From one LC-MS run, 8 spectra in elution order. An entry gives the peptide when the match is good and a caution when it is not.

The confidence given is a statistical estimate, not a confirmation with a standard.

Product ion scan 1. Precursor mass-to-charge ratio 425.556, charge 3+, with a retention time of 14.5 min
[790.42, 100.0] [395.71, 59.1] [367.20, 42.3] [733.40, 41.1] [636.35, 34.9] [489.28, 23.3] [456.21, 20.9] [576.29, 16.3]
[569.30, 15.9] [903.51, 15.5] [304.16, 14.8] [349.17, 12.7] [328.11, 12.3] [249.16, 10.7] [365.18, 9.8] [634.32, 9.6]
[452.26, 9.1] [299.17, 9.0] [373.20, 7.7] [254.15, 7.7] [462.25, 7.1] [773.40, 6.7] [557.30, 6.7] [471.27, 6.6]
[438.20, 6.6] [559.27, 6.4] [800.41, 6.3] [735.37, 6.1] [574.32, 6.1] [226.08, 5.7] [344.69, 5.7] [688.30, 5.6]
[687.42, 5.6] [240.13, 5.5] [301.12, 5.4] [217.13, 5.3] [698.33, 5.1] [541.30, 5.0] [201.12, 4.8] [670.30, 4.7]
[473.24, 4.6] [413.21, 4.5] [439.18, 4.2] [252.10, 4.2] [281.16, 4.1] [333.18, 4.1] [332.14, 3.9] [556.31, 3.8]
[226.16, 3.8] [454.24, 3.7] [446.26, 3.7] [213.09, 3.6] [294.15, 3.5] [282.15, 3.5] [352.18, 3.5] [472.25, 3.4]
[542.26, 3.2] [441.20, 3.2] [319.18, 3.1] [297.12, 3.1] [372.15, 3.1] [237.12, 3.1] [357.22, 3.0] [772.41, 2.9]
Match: GENAIGPFK(+57.02)ER
Match confidence: 0.75
Matched peaks:
| m/z | ion |
|---|---|
| 304.16 | y2 |
| 489.28 | y3 |
| 636.35 | y4 |
| 733.40 | y5 |
| 367.20 | y5 2+ |
| 790.42 | y6 |
| 395.71 | y6 2+ |
| 903.51 | y7 |
| 452.26 | y7 2+ |
| 301.12 | b3 |
| 372.15 | b4 |
| 542.26 | b6 |
| 471.27 | y3-H2O |
| 772.41 | y6-H2O |
| 773.40 | y6-NH3 |
| 299.17 | internal NAI |

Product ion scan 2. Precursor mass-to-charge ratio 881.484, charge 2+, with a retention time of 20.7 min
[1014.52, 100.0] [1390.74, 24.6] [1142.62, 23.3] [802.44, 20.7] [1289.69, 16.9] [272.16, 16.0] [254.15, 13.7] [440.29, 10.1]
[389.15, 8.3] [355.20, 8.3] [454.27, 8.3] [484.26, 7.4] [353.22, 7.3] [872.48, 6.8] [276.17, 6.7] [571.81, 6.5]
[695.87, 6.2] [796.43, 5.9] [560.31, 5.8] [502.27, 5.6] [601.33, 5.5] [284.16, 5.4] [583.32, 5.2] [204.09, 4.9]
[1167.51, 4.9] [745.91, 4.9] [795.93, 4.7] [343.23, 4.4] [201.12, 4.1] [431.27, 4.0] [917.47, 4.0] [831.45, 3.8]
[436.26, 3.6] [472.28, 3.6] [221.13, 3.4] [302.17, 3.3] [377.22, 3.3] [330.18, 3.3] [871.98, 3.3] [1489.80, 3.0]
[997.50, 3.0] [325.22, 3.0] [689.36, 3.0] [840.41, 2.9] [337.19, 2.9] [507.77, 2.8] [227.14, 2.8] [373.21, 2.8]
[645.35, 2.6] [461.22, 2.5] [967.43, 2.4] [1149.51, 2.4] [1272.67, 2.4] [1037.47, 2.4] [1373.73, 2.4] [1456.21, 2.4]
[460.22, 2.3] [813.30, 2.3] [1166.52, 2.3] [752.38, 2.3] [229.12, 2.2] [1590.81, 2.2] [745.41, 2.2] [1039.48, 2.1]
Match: VATVTFKPDLEEQKR picked at isotope +1
Match confidence: 0.99
Mods: none
Cleavages seen: 12 of 14
Matched peaks:
| m/z | ion |
|---|---|
| 431.27 | y3 |
| 560.31 | y4 |
| 689.36 | y5 |
| 802.44 | y6 |
| 917.47 | y7 |
| 1014.52 | y8 |
| 507.77 | y8 2+ |
| 1142.62 | y9 |
| 571.81 | y9 2+ |
| 1289.69 | y10 |
| 645.35 | y10 2+ |
| 1390.74 | y11 |
| 695.87 | y11 2+ |
| 1489.80 | y12 |
| 745.41 | y12 2+ |
| 795.93 | y13 2+ |
| 831.45 | y14 2+ |
| 272.16 | b3 |
| 472.28 | b5 |
| 601.33 | b11 2+ |
| 997.50 | y8-NH3 |
| 1272.67 | y10-NH3 |
| 254.15 | b3-H2O |
| 353.22 | b4-H2O |
| 454.27 | b5-H2O |
| 871.98 | p-H2O 2+ |
| 872.48 | p-NH3 2+ |
| 201.12 | internal TV |
| 229.12 | internal DL |
| 276.17 | internal FK |
| 284.16 | internal TVT-H2O |
| 302.17 | internal TVT |
| 373.21 | internal ATVT |
| 377.22 | internal TFK |
| 745.91 | y12 2+ isotope |
| 796.43 | y13 2+ isotope |

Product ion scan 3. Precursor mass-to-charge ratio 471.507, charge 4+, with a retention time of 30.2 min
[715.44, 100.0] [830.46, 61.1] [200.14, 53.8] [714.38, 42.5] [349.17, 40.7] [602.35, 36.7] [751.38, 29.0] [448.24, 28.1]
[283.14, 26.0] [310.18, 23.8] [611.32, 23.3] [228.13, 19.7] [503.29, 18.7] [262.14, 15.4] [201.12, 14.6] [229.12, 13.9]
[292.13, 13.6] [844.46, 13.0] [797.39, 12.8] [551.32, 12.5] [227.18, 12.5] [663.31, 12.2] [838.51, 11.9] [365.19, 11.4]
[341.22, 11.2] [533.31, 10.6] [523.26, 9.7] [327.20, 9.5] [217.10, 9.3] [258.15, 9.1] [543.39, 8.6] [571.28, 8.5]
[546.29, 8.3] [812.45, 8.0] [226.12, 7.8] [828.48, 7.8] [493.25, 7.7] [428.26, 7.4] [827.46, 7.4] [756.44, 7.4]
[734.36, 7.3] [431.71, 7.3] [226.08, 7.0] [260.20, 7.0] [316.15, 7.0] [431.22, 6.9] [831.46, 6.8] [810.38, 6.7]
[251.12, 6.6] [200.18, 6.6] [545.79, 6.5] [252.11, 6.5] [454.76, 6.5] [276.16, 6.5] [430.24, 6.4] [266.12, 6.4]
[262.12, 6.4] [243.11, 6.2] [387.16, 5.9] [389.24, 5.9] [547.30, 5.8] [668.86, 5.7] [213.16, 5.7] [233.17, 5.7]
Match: LNHQPFK(+57.02)VSIDVVSDK
Match confidence: 0.25
Runners-up: LNHQPFKVSID(+57.02)VVSDK, probability 0.10
Localization is not certain.
Matched peaks, taking the likeliest candidate:
| m/z | ion |
|---|---|
| 262.14 | y2 |
| 349.17 | y3 |
| 448.24 | y4 |
| 547.30 | y5 |
| 228.13 | b2 |
| 365.19 | b3 |
| 493.25 | b4 |
| 668.86 | b11 2+ |
| 431.22 | y4-NH3 |
| 545.79 | b9-H2O 2+ |
| 546.29 | b9-NH3 2+ |
| 200.14 | a2 |
| 316.15 | internal SID |

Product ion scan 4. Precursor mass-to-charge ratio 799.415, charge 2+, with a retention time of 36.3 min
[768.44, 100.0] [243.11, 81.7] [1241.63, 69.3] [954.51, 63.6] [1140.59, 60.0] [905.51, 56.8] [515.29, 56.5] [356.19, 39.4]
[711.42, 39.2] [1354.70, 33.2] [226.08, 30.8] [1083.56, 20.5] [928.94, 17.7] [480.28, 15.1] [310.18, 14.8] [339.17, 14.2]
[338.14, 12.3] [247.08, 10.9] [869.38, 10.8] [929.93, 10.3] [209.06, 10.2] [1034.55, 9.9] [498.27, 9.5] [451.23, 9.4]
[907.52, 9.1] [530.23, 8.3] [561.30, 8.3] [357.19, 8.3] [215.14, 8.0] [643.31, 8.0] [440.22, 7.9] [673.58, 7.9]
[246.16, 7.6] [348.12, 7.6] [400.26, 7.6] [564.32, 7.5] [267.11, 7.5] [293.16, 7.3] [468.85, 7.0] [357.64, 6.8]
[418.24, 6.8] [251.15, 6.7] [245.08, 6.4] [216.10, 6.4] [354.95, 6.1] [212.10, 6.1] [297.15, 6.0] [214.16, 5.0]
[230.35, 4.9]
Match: NQLTGEWGPVPATAR picked at isotope +1
Match confidence: 0.99
Mods: none
Cleavages seen: 10 of 14
Matched peaks:
| m/z | ion |
|---|---|
| 246.16 | y2 |
| 418.24 | y4 |
| 515.29 | y5 |
| 711.42 | y7 |
| 768.44 | y8 |
| 954.51 | y9 |
| 1083.56 | y10 |
| 1140.59 | y11 |
| 1241.63 | y12 |
| 1354.70 | y13 |
| 243.11 | b2 |
| 356.19 | b3 |
| 643.31 | b6 |
| 498.27 | y5-NH3 |
| 226.08 | b2-NH3 |
| 339.17 | b3-NH3 |
| 440.22 | b4-NH3 |
| 869.38 | b8-NH3 |
| 215.14 | internal LT |

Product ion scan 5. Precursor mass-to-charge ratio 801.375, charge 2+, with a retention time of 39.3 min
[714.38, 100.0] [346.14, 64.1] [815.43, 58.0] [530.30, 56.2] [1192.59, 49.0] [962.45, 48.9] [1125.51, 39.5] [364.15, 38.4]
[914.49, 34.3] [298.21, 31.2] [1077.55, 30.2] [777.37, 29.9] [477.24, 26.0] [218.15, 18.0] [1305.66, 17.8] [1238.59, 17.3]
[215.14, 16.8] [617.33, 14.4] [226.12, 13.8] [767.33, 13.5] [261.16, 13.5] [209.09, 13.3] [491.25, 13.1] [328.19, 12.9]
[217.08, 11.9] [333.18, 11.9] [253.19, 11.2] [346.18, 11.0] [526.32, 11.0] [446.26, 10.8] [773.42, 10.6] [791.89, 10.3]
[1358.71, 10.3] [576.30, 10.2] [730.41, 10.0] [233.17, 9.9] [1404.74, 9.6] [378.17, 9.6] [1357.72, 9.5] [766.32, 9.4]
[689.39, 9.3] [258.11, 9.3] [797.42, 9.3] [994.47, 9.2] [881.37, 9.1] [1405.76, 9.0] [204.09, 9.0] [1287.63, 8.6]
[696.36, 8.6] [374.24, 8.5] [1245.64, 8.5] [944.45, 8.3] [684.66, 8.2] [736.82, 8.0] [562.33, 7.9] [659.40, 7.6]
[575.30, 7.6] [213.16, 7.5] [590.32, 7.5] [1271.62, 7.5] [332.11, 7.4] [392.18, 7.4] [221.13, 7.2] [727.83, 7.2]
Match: DTFLYGQSDELDAK
Match confidence: 0.99
Mods: none
Cleavages seen: 9 of 13
Matched peaks:
| m/z | ion |
|---|---|
| 218.15 | y2 |
| 333.18 | y3 |
| 446.26 | y4 |
| 575.30 | y5 |
| 777.37 | y7 |
| 962.45 | y9 |
| 1125.51 | y10 |
| 1238.59 | y11 |
| 217.08 | b2 |
| 364.15 | b3 |
| 477.24 | b4 |
| 346.14 | b3-H2O |
| 332.11 | internal SDE |

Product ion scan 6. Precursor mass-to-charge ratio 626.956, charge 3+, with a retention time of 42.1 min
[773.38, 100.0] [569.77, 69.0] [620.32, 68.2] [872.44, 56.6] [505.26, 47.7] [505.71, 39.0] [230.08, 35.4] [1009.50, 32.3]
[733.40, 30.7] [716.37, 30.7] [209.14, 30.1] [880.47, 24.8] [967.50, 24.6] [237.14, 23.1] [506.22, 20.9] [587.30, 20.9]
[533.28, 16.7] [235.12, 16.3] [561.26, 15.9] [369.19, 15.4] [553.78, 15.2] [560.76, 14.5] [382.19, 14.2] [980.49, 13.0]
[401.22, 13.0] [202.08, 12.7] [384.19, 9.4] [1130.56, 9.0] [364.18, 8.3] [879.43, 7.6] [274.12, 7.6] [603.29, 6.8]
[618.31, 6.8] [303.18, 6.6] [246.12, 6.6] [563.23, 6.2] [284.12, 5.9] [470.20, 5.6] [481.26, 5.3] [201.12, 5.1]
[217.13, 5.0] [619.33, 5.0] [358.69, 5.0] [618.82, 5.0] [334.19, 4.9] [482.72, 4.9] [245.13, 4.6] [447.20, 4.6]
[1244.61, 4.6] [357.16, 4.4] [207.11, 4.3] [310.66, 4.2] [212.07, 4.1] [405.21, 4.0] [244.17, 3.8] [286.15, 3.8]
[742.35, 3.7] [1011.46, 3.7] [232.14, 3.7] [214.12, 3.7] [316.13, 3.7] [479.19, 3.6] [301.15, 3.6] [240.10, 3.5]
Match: unidentified

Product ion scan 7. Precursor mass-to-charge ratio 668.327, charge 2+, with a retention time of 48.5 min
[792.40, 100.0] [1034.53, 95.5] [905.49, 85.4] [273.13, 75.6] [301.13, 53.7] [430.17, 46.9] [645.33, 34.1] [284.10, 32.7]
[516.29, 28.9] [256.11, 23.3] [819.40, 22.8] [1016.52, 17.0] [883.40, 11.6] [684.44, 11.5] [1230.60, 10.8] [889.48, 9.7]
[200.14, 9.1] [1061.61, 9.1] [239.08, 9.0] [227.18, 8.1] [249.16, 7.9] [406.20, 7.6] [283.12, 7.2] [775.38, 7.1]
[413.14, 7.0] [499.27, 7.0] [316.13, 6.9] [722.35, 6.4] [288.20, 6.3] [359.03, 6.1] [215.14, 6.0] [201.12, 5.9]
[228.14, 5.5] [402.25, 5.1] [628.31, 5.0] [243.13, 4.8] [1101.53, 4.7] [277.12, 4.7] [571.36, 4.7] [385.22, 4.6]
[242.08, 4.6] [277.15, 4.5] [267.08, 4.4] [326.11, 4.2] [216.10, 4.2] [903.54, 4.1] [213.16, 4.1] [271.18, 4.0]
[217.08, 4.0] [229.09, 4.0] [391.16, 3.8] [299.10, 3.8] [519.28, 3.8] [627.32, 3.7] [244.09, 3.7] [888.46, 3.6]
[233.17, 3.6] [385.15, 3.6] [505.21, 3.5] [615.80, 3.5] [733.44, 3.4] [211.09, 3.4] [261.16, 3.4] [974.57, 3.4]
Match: NWEIFENNLR picked at isotope +1
Match confidence: 0.90
Mods: none
Cleavages seen: 7 of 9
Matched peaks:
| m/z | ion |
|---|---|
| 288.20 | y2 |
| 402.25 | y3 |
| 516.29 | y4 |
| 645.33 | y5 |
| 792.40 | y6 |
| 905.49 | y7 |
| 1034.53 | y8 |
| 301.13 | b2 |
| 430.17 | b3 |
| 271.18 | y2-NH3 |
| 385.22 | y3-NH3 |
| 499.27 | y4-NH3 |
| 627.32 | y5-H2O |
| 628.31 | y5-NH3 |
| 775.38 | y6-NH3 |
| 888.46 | y7-NH3 |
| 1016.52 | y8-H2O |
| 284.10 | b2-NH3 |
| 413.14 | b3-NH3 |
| 273.13 | a2 |
| 200.14 | internal NL-CO |
| 215.14 | internal EI-CO |
| 228.14 | internal NL |
| 229.09 | internal NN |
| 233.17 | internal IF-CO |
| 243.13 | internal EI |
| 244.09 | internal EN |
| 261.16 | internal IF |
| 277.12 | internal FE |
| 316.13 | internal WE |
| 391.16 | internal FEN |
| 505.21 | internal FENN |

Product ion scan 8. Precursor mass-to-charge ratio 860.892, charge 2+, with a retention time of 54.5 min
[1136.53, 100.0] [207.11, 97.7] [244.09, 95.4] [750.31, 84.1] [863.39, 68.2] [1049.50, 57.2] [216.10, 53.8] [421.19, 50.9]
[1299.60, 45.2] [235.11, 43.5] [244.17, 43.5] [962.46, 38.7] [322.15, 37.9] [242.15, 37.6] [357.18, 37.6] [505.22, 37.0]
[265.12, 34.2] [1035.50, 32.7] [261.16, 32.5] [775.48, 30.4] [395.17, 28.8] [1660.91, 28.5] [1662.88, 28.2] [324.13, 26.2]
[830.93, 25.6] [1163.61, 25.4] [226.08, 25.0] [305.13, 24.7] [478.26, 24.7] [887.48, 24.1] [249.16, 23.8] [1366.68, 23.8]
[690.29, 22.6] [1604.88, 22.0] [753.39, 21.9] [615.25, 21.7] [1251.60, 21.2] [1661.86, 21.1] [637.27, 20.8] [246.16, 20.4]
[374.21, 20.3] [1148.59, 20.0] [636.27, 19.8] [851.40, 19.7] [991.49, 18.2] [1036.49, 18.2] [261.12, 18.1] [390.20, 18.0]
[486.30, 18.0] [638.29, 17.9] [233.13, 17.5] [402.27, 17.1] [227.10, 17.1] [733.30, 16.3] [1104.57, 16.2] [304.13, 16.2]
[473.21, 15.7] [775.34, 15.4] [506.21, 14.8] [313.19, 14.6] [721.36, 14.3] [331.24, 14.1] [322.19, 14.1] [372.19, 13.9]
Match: SFWYSSVINMDENK picked at isotope +1
Match confidence: 0.99
Mods: none
Cleavages seen: 11 of 13
Matched peaks:
| m/z | ion |
|---|---|
| 261.16 | y2 |
| 390.20 | y3 |
| 505.22 | y4 |
| 636.27 | y5 |
| 750.31 | y6 |
| 863.39 | y7 |
| 962.46 | y8 |
| 1049.50 | y9 |
| 1136.53 | y10 |
| 1299.60 | y11 |
| 235.11 | b2 |
| 421.19 | b3 |
| 372.19 | y3-H2O |
| 207.11 | a2 |
| 637.27 | y5 isotope |

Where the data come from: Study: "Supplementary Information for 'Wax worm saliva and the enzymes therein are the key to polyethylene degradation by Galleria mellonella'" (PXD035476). The origin of the sample is Galleria mellonella. Experimental condition: material: saliva; time: larva; medium: beeswax. Digestion: trypsin. Note that the instrument was Q Exactive HF.